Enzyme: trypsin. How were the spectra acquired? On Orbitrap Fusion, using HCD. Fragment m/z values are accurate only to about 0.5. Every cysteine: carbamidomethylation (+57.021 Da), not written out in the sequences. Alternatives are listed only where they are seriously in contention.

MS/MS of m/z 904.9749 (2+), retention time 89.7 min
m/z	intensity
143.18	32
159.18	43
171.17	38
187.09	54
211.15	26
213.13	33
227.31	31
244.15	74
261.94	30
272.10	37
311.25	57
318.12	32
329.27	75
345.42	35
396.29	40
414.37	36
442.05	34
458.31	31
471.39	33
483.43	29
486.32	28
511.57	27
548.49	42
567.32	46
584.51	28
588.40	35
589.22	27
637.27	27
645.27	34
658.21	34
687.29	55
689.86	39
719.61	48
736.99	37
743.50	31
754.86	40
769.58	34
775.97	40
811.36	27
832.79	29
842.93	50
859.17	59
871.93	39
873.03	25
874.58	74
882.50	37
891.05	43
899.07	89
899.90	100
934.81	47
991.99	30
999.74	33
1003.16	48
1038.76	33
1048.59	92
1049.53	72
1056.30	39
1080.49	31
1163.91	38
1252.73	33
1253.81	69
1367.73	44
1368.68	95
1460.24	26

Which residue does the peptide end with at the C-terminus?
The residue is lysine (K).

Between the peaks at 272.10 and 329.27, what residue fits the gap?
Between the peaks lies a gap of 57.17, matching glycine (G), for which the residue mass is 57.02.

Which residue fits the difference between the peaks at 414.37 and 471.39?
Observed 57.02, residue mass 57.02, matched to glycine (G).

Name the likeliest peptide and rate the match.
VATGIDGFDTITFGGLPK, high

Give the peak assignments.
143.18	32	a2
159.18	43	none
171.17	38	b2
187.09	54	none
211.15	26	none
213.13	33	none
227.31	31	none
244.15	74	y2 or a3
261.94	30	none
272.10	37	b3
311.25	57	b4-H2O
318.12	32	none
329.27	75	b4
345.42	35	none
396.29	40	y4-H2O
414.37	36	y4
442.05	34	none
458.31	31	none
471.39	33	y5
483.43	29	none
486.32	28	none
511.57	27	none
548.49	42	none
567.32	46	none
584.51	28	none
588.40	35	none
589.22	27	none
637.27	27	none
645.27	34	none
658.21	34	none
687.29	55	none
689.86	39	none
719.61	48	y7
736.99	37	none
743.50	31	b8-H2O
754.86	40	none
769.58	34	y15 2+
775.97	40	none
811.36	27	y16-H2O 2+ or y16-NH3 2+
832.79	29	y8
842.93	50	none
859.17	59	none
871.93	39	none
873.03	25	none
874.58	74	none
882.50	37	none
891.05	43	none
899.07	89	none
899.90	100	none
934.81	47	none
991.99	30	none
999.74	33	none
1003.16	48	none
1038.76	33	none
1048.59	92	y10
1049.53	72	y10 iso1
1056.30	39	none
1080.49	31	none
1163.91	38	none
1252.73	33	y12
1253.81	69	none
1367.73	44	y13
1368.68	95	none
1460.24	26	none

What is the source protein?
non-specific serine/threonine protein kinase (TK0001_1349, A0A2N9AKQ6), residues 30 to 47; it is shared, with other genes numbering 1.